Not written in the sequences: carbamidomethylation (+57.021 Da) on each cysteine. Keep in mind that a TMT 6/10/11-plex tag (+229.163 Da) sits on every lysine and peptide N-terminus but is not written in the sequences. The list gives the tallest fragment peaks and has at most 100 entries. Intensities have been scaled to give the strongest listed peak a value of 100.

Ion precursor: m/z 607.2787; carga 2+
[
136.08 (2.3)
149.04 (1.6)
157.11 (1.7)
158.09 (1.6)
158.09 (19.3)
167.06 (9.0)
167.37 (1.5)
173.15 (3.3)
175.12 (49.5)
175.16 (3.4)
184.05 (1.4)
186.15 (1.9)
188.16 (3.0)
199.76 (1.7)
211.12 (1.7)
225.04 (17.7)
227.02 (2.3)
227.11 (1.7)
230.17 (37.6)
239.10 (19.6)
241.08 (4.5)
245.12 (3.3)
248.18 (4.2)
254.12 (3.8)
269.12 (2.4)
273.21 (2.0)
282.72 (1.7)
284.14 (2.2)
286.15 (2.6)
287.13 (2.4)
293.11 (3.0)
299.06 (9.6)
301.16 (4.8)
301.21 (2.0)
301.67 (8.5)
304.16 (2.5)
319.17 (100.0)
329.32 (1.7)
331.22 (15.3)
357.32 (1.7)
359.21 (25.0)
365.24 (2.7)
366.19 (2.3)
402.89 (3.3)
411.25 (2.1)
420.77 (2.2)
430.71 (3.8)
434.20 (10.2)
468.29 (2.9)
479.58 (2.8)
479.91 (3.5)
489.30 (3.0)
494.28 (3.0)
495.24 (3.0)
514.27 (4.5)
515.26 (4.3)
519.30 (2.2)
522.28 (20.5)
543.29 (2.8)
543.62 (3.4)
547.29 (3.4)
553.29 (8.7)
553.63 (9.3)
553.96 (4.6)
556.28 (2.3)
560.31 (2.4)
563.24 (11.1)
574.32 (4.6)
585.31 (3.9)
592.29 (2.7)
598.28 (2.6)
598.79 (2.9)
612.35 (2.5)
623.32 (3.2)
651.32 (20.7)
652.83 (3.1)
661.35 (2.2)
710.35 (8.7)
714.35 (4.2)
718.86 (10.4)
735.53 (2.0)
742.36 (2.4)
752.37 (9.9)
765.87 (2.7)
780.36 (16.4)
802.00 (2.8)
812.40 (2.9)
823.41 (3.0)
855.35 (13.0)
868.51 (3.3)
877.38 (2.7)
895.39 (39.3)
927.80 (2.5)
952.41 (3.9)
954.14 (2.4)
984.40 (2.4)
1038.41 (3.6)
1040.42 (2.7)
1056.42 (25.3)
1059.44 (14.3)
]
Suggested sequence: EYEEDGSR (99%)
Modifications: only the fixed ones
Elemental formula: C47[13C]4H77N12[15N]O21
Monoisotopic mass: 1212.5462 Da
Precursor error: -2.7 ppm
Intensity explained: 57%
Protein: Beta-centractin (ACTR1B, P42025)
Measured neutral mass: 1212.543 Da
Order not shown by the fragments: none
Interpreted peaks: imm. Y = 136.08 | y1-18 = 157.11 | y1-17 = 158.09 | y1 = 175.12 | intact tag = 230.17 | y2-17 = 245.12 | internal YE = 293.11 | y3-18 = 301.16 | y3 = 319.17 | a1 = 331.22 | b1 = 359.21 | y4 = 434.20 | a2 = 494.28 | b2 = 522.28 | y5 = 563.24 | precursor-18(2+) = 598.28 | a3 = 623.32 | b3 = 651.32 | a4 = 752.37 | b4 = 780.36 | y7 = 855.35 | b5-18 = 877.38 | b5 = 895.39 | b6 = 952.41

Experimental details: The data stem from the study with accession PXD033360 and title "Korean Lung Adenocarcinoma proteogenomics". Organism(s): Homo sapiens. Sample conditions: material: lung tissue; clinical group: never-smoker lung adenocarcinoma without EGFR or ALK alteration; extract: tryptic peptides, high-pH reversed-phase fraction, global proteome; fraction: 13. Protease for the digest: trypsin. The spectra come from Q Exactive, and fragmentation was by HCD.